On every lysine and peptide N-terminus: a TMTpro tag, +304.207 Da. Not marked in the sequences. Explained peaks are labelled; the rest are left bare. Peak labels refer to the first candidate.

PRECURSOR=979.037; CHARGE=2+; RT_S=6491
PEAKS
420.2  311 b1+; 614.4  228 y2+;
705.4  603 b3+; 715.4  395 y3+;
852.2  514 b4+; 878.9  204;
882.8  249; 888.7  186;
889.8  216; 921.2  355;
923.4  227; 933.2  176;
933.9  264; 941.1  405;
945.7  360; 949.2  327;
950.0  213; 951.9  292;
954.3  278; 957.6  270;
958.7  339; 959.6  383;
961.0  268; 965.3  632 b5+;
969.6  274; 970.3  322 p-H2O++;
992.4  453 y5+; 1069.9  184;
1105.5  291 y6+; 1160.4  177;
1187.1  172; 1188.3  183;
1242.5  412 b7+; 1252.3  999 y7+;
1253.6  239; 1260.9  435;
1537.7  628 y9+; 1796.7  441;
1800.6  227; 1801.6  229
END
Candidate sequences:
  DWVFINYTYK (0.50)
  DWVFLNYTYK (0.50)
Precursor neutral mass: 1956.059 Da

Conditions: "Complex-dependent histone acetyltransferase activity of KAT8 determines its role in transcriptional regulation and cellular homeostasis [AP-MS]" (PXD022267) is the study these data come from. The sample material stems from Homo sapiens. The protease here was trypsin. Fragmentation: CID; instrument: Orbitrap Fusion Lumos. Fragment m/z values are accurate only to about 0.5.